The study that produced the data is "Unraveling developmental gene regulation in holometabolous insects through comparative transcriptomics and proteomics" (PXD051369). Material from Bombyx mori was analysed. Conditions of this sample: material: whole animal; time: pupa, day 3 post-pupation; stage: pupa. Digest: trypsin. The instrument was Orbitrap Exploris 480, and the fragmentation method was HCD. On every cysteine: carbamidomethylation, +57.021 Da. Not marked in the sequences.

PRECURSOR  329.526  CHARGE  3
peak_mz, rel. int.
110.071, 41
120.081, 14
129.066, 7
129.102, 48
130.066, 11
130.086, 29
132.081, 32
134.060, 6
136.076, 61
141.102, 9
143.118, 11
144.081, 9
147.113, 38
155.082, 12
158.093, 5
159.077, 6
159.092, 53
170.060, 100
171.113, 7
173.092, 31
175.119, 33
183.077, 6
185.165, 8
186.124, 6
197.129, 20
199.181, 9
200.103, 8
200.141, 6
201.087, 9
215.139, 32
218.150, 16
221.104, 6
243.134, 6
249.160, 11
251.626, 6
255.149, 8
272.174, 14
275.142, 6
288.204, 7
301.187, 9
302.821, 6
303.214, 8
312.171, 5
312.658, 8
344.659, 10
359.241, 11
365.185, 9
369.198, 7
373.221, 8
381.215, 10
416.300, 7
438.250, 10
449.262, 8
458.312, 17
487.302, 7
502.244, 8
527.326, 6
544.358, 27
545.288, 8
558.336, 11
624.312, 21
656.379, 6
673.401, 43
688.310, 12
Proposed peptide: AEIEQLRK (99%)
Elemental formula: C42H75N13O14 | Calculated mass: 985.5556 Da | Explained intensity: 26% | Backbone bonds with an ion: 6 of 7 | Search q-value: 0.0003 | Precursor neutral mass: 985.556 Da | Residues the ladder does not order: A1-E2
Interpreted peaks: y1-H2O+ = 129.102, y5+ = 673.401, y1+ = 147.113, a2+ = 173.092, y1-NH3+ = 130.086, y4+ = 544.358, b2+ = 201.087, y7-H2O++ = 449.262, y2+ = 303.214, y3+ = 416.300, b2-H2O+ = 183.077, y4-NH3+ = 527.326, y5-NH3+ = 656.379, y3-NH3++ = 200.141